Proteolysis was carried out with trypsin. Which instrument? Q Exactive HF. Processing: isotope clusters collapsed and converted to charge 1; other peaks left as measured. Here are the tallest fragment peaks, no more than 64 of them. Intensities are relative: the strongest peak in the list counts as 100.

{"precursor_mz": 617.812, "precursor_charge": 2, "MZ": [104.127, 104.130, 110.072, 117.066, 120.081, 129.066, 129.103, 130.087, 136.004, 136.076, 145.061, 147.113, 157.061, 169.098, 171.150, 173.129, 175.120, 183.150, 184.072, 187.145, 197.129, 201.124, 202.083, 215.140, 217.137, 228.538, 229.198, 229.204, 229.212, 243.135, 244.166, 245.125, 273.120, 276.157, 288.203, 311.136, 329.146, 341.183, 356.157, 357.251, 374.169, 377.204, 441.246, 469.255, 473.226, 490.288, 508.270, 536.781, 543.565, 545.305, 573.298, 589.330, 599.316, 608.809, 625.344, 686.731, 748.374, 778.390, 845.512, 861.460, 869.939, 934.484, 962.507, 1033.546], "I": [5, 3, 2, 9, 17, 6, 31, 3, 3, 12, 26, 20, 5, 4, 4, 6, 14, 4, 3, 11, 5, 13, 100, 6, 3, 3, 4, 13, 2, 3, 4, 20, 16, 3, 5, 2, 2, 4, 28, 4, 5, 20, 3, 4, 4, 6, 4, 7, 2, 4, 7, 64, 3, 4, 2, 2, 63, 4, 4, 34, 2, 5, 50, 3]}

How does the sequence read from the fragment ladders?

Precursor m/z = 617.812, charge = 2+, neutral mass = 1233.609 Da.

y ions in order from the C-terminus, measured from water plus a proton (19.018):
y1 147.113: +128.095 = K
y2 276.157: +129.044 = E
y3 377.204: +101.047 = T
y4 490.288: +113.084 = L/I
y6 748.374: +258.086 = a gap consistent with E + E
y7 861.460: +113.086 = L/I
y8 962.507: +101.047 = T
y9 1033.546: +71.039 = A
Spacing between the final y ion and MH+: 201.07 = possibly N + S (order not shown)

b ions: N-terminus first, starting mass one proton (1.007):
b2 145.061: +144.054 = possibly G + S (order not shown)
b3 202.083: +57.022 = G
b4 273.120: +71.037 = A
b5 374.169: +101.049 = T

That gives [gap 144.054]GATL[gap 258.086]LTEK; these steps do not settle the rest. L stands for leucine or isoleucine, which have the same mass.

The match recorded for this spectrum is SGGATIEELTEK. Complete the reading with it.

144.054 Da is SG, whose residues add up to 144.053.
258.086 Da is EE, whose residues add up to 258.085.
Peptide mass: 1233.609 Da (calculated).

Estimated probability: 99%
Fragment assignments: {"147.113": "y(1)", "276.157": "y(2)", "377.204": "y(3)", "490.288": "y(4)", "748.374": "y(6)", "861.460": "y(7)", "962.507": "y(8)", "1033.546": "y(9)", "145.061": "b(2)", "202.083": "b(3)", "273.120": "b(4)", "374.169": "b(5)", "129.103": "y(1)-H2O", "130.087": "y(1)-NH3", "508.270": "y(9)-H2O^2", "536.781": "y(10)-H2O^2", "184.072": "b(3)-H2O", "356.157": "b(5)-H2O", "117.066": "a(2)", "245.125": "a(4)", "608.809": "precursor-H2O^2", "129.066": "int(GA)", "187.145": "int(TI-CO)", "197.129": "int(TI-H2O)", "215.140": "int(TI)", "243.135": "int(IE)", "473.226": "int(TIEE)"}